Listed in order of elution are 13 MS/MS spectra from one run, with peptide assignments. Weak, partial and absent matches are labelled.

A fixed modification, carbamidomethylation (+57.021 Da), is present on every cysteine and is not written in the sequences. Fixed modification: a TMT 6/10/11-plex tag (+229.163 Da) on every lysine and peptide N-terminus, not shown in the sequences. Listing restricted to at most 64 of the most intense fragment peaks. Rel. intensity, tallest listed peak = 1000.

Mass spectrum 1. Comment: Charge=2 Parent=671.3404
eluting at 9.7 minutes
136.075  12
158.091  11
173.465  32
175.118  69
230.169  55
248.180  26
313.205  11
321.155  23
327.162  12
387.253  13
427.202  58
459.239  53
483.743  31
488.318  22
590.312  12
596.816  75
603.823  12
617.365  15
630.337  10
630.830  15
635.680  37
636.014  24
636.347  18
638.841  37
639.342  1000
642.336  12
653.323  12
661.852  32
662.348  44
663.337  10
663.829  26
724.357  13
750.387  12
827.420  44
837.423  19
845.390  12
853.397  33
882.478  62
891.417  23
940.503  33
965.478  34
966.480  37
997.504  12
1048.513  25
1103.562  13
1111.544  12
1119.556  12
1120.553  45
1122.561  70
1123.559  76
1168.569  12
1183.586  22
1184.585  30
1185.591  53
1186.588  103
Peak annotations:
m/z 175.118: y1 +R
m/z 636.347: y5
m/z 750.387: y6 +N
m/z 837.423: y7 +S
m/z 965.478: y8 +Q
m/z 891.417: b6
m/z 158.091: y1-NH3
m/z 321.155: y2-NH3
m/z 642.336: b4-CH4SO
m/z 827.420: b6-CH4SO
m/z 940.503: b7-CH4SO
m/z 1103.562: b8-CH4SO
m/z 639.342: p-CH4SO(2+)
m/z 136.075: Imm-Y
m/z 230.169: cleaved tag
m/z 966.480: y8 iso1
Best candidate: M(+15.99)QSNANIYR - strong
Protein: RNA polymerase II-like protein (CTHT_0057510, G0SCK0)
Location: 139-147
Measured neutral mass: 1340.666 Da
Residues the ladder does not order: A5-N6, I7-Y8

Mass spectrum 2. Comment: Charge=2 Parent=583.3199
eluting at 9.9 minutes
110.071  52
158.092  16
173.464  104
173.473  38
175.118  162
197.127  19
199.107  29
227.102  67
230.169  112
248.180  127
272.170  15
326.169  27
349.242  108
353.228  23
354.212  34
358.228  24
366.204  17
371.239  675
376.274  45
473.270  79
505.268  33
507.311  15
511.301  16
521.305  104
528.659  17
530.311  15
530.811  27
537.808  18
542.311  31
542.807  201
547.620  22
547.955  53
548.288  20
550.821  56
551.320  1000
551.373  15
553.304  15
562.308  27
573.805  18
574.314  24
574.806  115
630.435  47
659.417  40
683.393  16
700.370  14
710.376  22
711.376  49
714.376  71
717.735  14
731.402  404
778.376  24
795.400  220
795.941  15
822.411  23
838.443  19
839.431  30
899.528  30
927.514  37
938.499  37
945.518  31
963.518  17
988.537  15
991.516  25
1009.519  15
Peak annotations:
m/z 175.118: y1 +R
m/z 371.239: y3 +PV
m/z 795.400: b4
m/z 991.516: b6 +PV
m/z 158.092: y1-NH3
m/z 353.228: y3-H2O
m/z 354.212: y3-NH3
m/z 731.402: b4-CH4SO
m/z 778.376: b4-NH3
m/z 349.242: a1
m/z 551.320: p-CH4SO(2+)
m/z 574.314: p-H2O(2+)
m/z 574.806: p-NH3(2+)
m/z 230.169: cleaved tag
Best candidate: FM(+15.99)RDPVR - weak
Measured neutral mass: 1164.625 Da

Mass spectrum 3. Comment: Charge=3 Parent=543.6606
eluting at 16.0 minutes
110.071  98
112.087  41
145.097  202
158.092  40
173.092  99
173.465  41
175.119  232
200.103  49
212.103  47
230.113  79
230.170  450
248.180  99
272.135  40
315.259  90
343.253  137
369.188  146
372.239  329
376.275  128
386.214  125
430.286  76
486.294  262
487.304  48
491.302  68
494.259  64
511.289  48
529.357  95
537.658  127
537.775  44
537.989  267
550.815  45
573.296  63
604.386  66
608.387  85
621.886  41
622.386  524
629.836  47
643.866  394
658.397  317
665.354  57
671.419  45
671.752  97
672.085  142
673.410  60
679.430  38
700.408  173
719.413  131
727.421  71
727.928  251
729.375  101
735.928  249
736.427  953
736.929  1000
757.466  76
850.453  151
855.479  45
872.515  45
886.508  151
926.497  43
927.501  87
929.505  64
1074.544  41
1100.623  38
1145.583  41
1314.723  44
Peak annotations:
m/z 175.119: y1 +R
m/z 386.214: y3 +PN
m/z 372.239: y4(2+) +K
m/z 872.515: y5 +E
m/z 486.294: y6(2+) +V
m/z 1100.623: y7 +E
m/z 550.815: y7(2+)
m/z 643.866: y9(2+) +SV
m/z 343.253: b1 +I
m/z 430.286: b2 +S
m/z 529.357: b3 +V
m/z 658.397: b4 +E
m/z 757.466: b5 +V
m/z 886.508: b6 +E
m/z 622.386: b7(2+) +K
m/z 727.928: b9(2+) +PN
m/z 158.092: y1-NH3
m/z 272.135: y2-NH3
m/z 369.188: y3-NH3
m/z 855.479: y5-NH3
m/z 719.413: b9-NH3(2+)
m/z 315.259: a1
m/z 537.658: p-H2O(3+)
m/z 537.989: p-NH3(3+)
m/z 212.103: internal PN
m/z 487.304: internal EK
m/z 112.087: Imm-R-NH3
m/z 230.170: cleaved tag
Best candidate: ISVEVEKPNR - very strong
Protein: Carbohydrate kinase PfkB domain-containing protein (CTHT_0065770, G0SGB9)
Location: 128-137
Measured neutral mass: 1627.960 Da
Residues the ladder does not order: P8-N9

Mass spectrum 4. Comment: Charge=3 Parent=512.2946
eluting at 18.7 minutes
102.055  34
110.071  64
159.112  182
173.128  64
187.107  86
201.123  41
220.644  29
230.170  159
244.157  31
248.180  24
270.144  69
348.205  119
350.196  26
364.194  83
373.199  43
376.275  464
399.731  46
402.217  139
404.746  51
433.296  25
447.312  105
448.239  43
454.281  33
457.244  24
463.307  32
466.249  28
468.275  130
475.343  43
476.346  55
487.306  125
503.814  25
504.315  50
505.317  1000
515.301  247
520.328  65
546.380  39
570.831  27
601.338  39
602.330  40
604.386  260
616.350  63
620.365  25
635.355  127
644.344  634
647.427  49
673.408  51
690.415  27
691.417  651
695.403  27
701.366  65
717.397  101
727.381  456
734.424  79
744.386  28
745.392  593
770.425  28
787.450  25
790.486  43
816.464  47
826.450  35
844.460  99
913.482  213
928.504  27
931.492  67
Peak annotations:
m/z 376.275: y1 +K
m/z 505.317: y2 +E
m/z 604.386: y3 +V
m/z 691.417: y4 +S
m/z 790.486: y5 +V
m/z 402.217: b2 +GD
m/z 515.301: b3 +L
m/z 644.344: b4 +E
m/z 745.392: b5 +T
m/z 844.460: b6 +V
m/z 931.492: b7 +S
m/z 244.157: y2-H2O(2+)
m/z 673.408: y4-H2O
m/z 727.381: b5-H2O
m/z 826.450: b6-H2O
m/z 913.482: b7-H2O
m/z 487.306: a3
m/z 616.350: a4
m/z 717.397: a5
m/z 816.464: a6
m/z 159.112: internal VS-CO
m/z 173.128: internal TV-CO
m/z 187.107: internal VS
m/z 201.123: internal TV
m/z 102.055: Imm-E
m/z 230.170: cleaved tag
Best candidate: GDLETVSVEK - very strong
Protein: Putative oxysterol binding protein (CTHT_0010330, G0S0K4)
Location: 324-333
Measured neutral mass: 1533.862 Da
Residues the ladder does not order: G1-D2

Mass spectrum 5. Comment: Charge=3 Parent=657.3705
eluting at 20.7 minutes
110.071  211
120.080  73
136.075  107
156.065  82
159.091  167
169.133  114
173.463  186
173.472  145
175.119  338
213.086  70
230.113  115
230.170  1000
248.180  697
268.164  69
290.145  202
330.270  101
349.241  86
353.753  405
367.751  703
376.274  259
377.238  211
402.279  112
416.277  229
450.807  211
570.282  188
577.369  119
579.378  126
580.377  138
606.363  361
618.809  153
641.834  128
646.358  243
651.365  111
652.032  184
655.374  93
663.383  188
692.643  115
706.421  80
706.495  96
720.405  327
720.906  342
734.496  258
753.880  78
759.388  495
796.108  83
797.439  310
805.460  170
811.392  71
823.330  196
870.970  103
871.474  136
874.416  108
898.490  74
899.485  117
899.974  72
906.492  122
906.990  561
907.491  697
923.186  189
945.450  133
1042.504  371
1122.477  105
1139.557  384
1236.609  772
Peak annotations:
m/z 175.119: y1 +R
m/z 759.388: y6
m/z 874.416: y7 +D
m/z 945.450: y8 +A
m/z 1042.504: y9 +P
m/z 1139.557: y10 +P
m/z 570.282: y10(2+)
m/z 1236.609: y11 +P
m/z 618.809: y11(2+)
m/z 797.439: y12(2+) +K
m/z 377.238: b1 +F
m/z 734.496: b2 +K
m/z 367.751: b2(2+)
m/z 416.277: b3(2+) +P
m/z 606.363: b7(2+)
m/z 663.383: b8(2+) +N
m/z 720.405: b9(2+) +N
m/z 805.460: b11(2+) +IG
m/z 898.490: b12(2+) +W
m/z 349.241: a1
m/z 706.495: a2
m/z 651.365: p-H2O(3+)
m/z 120.080: Imm-F
m/z 159.091: Imm-W
m/z 230.170: cleaved tag
m/z 720.906: b9(2+) iso1
Best candidate: FKPPPADNNIGWR - very strong
Protein: Glutamate--cysteine ligase (CTHT_0052390, G0SDN3)
Location: 459-471
Measured neutral mass: 1969.090 Da
Residues the ladder does not order: I10-G11

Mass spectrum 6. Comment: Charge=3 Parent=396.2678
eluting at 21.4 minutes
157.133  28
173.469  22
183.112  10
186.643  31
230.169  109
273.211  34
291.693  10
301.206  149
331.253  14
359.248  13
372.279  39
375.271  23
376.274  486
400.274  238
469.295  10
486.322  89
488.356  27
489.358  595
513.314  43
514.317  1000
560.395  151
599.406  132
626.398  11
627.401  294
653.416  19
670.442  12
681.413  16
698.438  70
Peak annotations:
m/z 376.274: y1 +K
m/z 489.358: y2 +L
m/z 560.395: y3 +A
m/z 301.206: b1 +A
m/z 400.274: b2 +V
m/z 514.317: b3 +N
m/z 627.401: b4 +L
m/z 698.438: b5 +A
m/z 359.248: y1-NH3
m/z 681.413: b5-NH3
m/z 273.211: a1
m/z 372.279: a2
m/z 486.322: a3
m/z 599.406: a4
m/z 670.442: a5
m/z 230.169: cleaved tag
Best candidate: AVNLALK - very strong
Measured neutral mass: 1185.782 Da
Residues the ladder does not order: none

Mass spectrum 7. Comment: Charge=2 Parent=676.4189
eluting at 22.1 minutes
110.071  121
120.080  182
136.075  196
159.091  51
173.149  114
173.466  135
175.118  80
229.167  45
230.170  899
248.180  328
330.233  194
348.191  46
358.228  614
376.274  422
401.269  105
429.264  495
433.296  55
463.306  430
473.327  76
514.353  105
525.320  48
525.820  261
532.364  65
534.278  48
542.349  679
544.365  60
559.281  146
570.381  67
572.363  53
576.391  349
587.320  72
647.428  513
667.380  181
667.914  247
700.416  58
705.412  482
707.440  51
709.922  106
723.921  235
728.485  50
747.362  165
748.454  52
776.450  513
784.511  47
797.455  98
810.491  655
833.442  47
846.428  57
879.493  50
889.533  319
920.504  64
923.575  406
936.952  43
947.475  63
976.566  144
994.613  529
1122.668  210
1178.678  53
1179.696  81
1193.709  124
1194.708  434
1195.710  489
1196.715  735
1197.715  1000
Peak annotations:
m/z 376.274: y1 +K
m/z 463.306: y2 +S
m/z 576.391: y3 +L
m/z 647.428: y4 +A
m/z 810.491: y5 +Y
m/z 923.575: y6 +L
m/z 994.613: y7 +A
m/z 358.228: b1 +Q
m/z 429.264: b2 +A
m/z 542.349: b3 +L
m/z 705.412: b4 +Y
m/z 776.450: b5 +A
m/z 889.533: b6 +L
m/z 976.566: b7 +S
m/z 525.320: b3-NH3
m/z 330.233: a1
m/z 401.269: a2
m/z 514.353: a3
m/z 748.454: a5
m/z 348.191: internal ALY
m/z 136.075: Imm-Y
m/z 230.170: cleaved tag
Best candidate: QALYALSK - very strong
Protein: Proline dehydrogenase (CTHT_0074640, G0SI62)
Location: 121-128
Measured neutral mass: 1350.823 Da
Residues the ladder does not order: none

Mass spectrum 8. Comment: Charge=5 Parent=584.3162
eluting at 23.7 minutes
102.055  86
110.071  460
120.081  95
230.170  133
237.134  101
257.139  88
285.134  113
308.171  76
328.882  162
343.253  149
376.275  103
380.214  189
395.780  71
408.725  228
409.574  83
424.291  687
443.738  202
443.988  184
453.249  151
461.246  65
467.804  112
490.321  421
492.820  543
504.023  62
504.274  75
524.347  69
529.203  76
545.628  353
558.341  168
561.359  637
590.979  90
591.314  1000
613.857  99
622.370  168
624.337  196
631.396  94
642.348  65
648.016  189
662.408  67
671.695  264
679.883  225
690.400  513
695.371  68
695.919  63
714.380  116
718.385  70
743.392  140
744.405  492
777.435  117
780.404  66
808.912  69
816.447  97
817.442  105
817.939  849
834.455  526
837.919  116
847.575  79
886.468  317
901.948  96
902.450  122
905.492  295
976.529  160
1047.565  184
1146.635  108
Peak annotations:
m/z 376.275: y1 +K
m/z 395.780: y3(2+) +GK
m/z 847.575: y4 +G
m/z 424.291: y4(2+)
m/z 492.820: y5(2+) +H
m/z 328.882: y5(3+)
m/z 558.341: y6(2+) +M
m/z 622.370: y7(2+) +Q
m/z 679.883: y8(2+) +D
m/z 744.405: y9(2+) +E
m/z 817.939: y10(2+) +F
m/z 545.628: y10(3+)
m/z 886.468: y11(2+) +H
m/z 591.314: y11(3+)
m/z 624.337: y12(3+) +V
m/z 648.016: y13(3+) +A
m/z 671.695: y14(3+) +A
m/z 695.371: y15(3+) +A
m/z 714.380: y16(3+) +G
m/z 743.392: y17(3+) +S
m/z 343.253: b1 +L
m/z 490.321: b2 +F
m/z 561.359: b3 +A
m/z 690.400: b4 +E
m/z 777.435: b5 +S
m/z 834.455: b6 +G
m/z 905.492: b7 +A
m/z 976.529: b8 +A
m/z 1047.565: b9 +A
m/z 1146.635: b10 +V
m/z 642.348: b11(2+) +H
m/z 780.404: b13(2+) +FE
m/z 837.919: b14(2+) +D
m/z 901.948: b15(2+) +Q
m/z 613.857: y7-NH3(2+)
m/z 816.447: b6-H2O
m/z 662.408: a4
m/z 237.134: internal VH
m/z 257.139: internal HF-CO
m/z 285.134: internal HF
m/z 308.171: internal AVH
m/z 529.203: internal HFED
m/z 102.055: Imm-E
m/z 110.071: Imm-H
m/z 120.081: Imm-F
m/z 230.170: cleaved tag
m/z 902.450: b15(2+) iso1
Best candidate: LFAESGAAAVHFEDQMHGGKK - very strong
Protein: Isocitrate lyase (CTHT_0010800, G0S0P9)
Location: 211-231
Measured neutral mass: 2916.545 Da
Residues the ladder does not order: G19-K20

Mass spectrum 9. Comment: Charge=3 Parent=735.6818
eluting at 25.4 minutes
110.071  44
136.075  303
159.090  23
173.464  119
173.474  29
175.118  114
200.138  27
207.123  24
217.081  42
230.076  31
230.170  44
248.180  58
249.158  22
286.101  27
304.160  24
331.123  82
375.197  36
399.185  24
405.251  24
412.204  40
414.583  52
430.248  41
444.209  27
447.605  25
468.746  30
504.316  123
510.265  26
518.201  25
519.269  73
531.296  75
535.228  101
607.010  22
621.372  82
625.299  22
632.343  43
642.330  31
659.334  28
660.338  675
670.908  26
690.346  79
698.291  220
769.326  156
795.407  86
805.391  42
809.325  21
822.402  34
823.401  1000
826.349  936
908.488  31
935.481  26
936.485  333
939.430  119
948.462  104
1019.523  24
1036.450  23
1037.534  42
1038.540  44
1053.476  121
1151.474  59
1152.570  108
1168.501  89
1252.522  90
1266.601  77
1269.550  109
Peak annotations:
m/z 175.118: y1 +R
m/z 304.160: y2 +E
m/z 375.197: y3 +A
m/z 535.228: y4 +C
m/z 698.291: y5 +Y
m/z 769.326: y6 +A
m/z 826.349: y7 +G
m/z 939.430: y8 +L
m/z 1053.476: y9 +N
m/z 1168.501: y10 +D
m/z 1269.550: y11 +T
m/z 430.248: b2 +EA
m/z 531.296: b3 +T
m/z 660.338: b4 +E
m/z 823.401: b5 +Y
m/z 936.485: b6 +I
m/z 1037.534: b7 +T
m/z 1266.601: b9 +DN
m/z 518.201: y4-NH3
m/z 809.325: y7-NH3
m/z 1036.450: y9-NH3
m/z 1151.474: y10-NH3
m/z 1252.522: y11-NH3
m/z 642.330: b4-H2O
m/z 805.391: b5-H2O
m/z 1019.523: b7-H2O
m/z 632.343: a4
m/z 795.407: a5
m/z 908.488: a6
m/z 217.081: internal TD
m/z 230.076: internal DN
m/z 331.123: internal TDN
m/z 444.209: internal ITDN
m/z 136.075: Imm-Y
m/z 230.170: cleaved tag
m/z 1038.540: b7 iso1
Best candidate: EATEYITDNLGAYCAER - very strong
Protein: 3-hydroxyacyl-CoA dehydrogenase-like protein (CTHT_0034930, G0S6H4)
Location: 133-149
Measured neutral mass: 2204.024 Da
Residues the ladder does not order: E1-A2

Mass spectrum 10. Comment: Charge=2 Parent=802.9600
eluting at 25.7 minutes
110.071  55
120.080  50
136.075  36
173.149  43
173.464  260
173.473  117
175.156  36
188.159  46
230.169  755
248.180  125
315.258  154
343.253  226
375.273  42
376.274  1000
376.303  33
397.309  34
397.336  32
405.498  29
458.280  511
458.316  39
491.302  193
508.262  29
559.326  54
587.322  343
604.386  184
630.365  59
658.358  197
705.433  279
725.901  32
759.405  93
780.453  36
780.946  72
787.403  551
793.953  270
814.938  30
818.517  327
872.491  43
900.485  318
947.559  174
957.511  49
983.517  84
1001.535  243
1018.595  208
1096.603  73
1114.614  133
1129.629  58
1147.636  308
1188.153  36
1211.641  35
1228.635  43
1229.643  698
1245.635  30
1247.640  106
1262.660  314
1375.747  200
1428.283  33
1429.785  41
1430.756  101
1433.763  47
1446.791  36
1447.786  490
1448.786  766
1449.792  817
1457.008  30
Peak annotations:
m/z 376.274: y1 +K
m/z 491.302: y2 +D
m/z 604.386: y3 +L
m/z 705.433: y4 +T
m/z 818.517: y5 +L
m/z 947.559: y6 +E
m/z 1018.595: y7 +A
m/z 1147.636: y8 +E
m/z 1262.660: y9 +D
m/z 343.253: b1 +L
m/z 458.280: b2 +D
m/z 587.322: b3 +E
m/z 658.358: b4 +A
m/z 787.403: b5 +E
m/z 900.485: b6 +L
m/z 1001.535: b7 +T
m/z 1114.614: b8 +L
m/z 1229.643: b9 +D
m/z 1129.629: y8-H2O
m/z 1245.635: y9-NH3
m/z 983.517: b7-H2O
m/z 1096.603: b8-H2O
m/z 1211.641: b9-H2O
m/z 315.258: a1
m/z 559.326: a3
m/z 630.365: a4
m/z 759.405: a5
m/z 872.491: a6
m/z 793.953: p-H2O(2+)
m/z 230.169: cleaved tag
Best candidate: LDEAELTLDK - very strong
Protein: Uncharacterized protein (CTHT_0003710, G0RZP6)
Location: 64-73
Measured neutral mass: 1603.905 Da
Residues the ladder does not order: none

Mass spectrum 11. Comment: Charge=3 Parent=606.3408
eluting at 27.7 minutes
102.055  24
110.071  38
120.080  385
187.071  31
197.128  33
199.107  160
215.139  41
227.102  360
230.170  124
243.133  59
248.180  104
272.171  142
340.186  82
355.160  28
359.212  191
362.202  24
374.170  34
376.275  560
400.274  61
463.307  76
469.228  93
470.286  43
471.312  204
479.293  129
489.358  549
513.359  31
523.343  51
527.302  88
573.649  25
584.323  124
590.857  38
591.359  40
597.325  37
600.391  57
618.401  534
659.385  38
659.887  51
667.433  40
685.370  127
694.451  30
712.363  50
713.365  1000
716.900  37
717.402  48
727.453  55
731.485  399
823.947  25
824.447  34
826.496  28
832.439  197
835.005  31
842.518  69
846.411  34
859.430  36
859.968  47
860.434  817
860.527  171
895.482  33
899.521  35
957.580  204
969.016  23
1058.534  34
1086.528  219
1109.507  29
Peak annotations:
m/z 376.275: y1 +K
m/z 489.358: y2 +I
m/z 618.401: y3 +E
m/z 731.485: y4 +L
m/z 860.527: y5 +E
m/z 957.580: y6 +P
m/z 479.293: y6(2+)
m/z 359.212: b1 +E
m/z 527.302: b3 +PA
m/z 584.323: b4 +G
m/z 713.365: b5 +E
m/z 860.434: b6 +F
m/z 1086.528: b8 +PE
m/z 600.391: y3-H2O
m/z 842.518: y5-H2O
m/z 470.286: y6-H2O(2+)
m/z 685.370: a5
m/z 832.439: a6
m/z 1058.534: a8
m/z 187.071: internal GE
m/z 199.107: internal PE-CO
m/z 215.139: internal EL-CO
m/z 227.102: internal PE
m/z 243.133: internal EL
m/z 340.186: internal PEL
m/z 355.160: internal PAGE
m/z 374.170: internal EFP
m/z 469.228: internal PELE
m/z 102.055: Imm-E
m/z 120.080: Imm-F
m/z 230.170: cleaved tag
Best candidate: EPAGEFPELEIK - very strong
Protein: Thymidylate synthase (CTHT_0019530, G0S337)
Location: 308-319
Measured neutral mass: 1816.001 Da
Residues the ladder does not order: P2-A3

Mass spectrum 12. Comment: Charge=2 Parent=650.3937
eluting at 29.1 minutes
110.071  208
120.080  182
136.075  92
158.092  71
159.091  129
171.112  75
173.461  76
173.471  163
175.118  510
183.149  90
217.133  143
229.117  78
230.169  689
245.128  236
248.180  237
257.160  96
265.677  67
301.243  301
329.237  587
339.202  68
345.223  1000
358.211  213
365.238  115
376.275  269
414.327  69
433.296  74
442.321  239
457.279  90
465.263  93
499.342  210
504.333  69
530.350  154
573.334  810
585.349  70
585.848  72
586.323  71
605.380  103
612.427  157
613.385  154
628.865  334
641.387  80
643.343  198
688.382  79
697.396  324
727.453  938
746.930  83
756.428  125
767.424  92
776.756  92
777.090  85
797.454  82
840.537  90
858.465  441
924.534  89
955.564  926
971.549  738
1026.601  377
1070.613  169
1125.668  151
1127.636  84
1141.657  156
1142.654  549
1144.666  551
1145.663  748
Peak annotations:
m/z 175.118: y1 +R
m/z 345.223: y3 +AV
m/z 573.334: y5 +LD
m/z 858.465: y8 +GLD
m/z 971.549: y9 +L
m/z 329.237: b1 +V
m/z 442.321: b2 +L
m/z 499.342: b3 +G
m/z 612.427: b4 +L
m/z 727.453: b5 +D
m/z 840.537: b6 +L
m/z 955.564: b7 +D
m/z 1026.601: b8 +A
m/z 1125.668: b9 +V
m/z 158.092: y1-NH3
m/z 257.160: y2-NH3
m/z 301.243: a1
m/z 414.327: a2
m/z 641.387: p-H2O(2+)
m/z 171.112: internal LG
m/z 229.117: internal LD
m/z 230.169: cleaved tag
Best candidate: VLGLDLDAVR - very strong
Protein: Protein kinase domain-containing protein (CTHT_0023500, G0S4T9)
Location: 535-544
Measured neutral mass: 1298.773 Da
Residues the ladder does not order: none

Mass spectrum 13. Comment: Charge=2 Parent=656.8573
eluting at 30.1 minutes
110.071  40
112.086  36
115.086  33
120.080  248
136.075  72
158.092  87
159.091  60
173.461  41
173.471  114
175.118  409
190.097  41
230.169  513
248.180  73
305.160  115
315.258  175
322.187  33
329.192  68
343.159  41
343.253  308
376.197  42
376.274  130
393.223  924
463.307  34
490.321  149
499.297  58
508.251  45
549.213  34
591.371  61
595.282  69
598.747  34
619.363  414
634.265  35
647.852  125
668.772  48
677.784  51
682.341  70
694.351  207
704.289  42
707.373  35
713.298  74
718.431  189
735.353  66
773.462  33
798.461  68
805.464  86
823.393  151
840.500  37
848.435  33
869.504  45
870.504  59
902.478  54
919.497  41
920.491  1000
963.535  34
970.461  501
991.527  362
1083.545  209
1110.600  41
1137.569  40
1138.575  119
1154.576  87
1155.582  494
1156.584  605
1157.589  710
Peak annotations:
m/z 175.118: y1 +R
m/z 322.187: y2 +F
m/z 393.223: y3 +A
m/z 508.251: y4 +D
m/z 595.282: y5 +S
m/z 694.351: y6 +V
m/z 823.393: y7 +E
m/z 970.461: y8 +F
m/z 343.253: b1 +L
m/z 490.321: b2 +F
m/z 619.363: b3 +E
m/z 718.431: b4 +V
m/z 805.464: b5 +S
m/z 920.491: b6 +D
m/z 991.527: b7 +A
m/z 158.092: y1-NH3
m/z 305.160: y2-NH3
m/z 376.197: y3-NH3
m/z 902.478: b6-H2O
m/z 315.258: a1
m/z 591.371: a3
m/z 963.535: a7
m/z 647.852: p-H2O(2+)
m/z 112.086: Imm-R-NH3
m/z 120.080: Imm-F
m/z 230.169: cleaved tag
Best candidate: LFEVSDAFR - very strong
Protein: DNA-directed RNA polymerase subunit beta (CTHT_0045510, G0S9E0)
Location: 1211-1219
Measured neutral mass: 1311.700 Da
Residues the ladder does not order: none

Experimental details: Sample from Thermochaetoides thermophila. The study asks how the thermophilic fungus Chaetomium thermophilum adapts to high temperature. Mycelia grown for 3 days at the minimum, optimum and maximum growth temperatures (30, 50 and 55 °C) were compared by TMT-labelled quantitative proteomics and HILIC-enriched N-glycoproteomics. Experimental condition: strain: CGMCC 3.17990; material: mycelium; medium: CCM medium; time: 3 days growth; temperature: 30, 50 and 55 °C mixed in one TMT set; fraction: 7. Digest: trypsin. Note that the data were acquired on Q Exactive Plus with HCD fragmentation.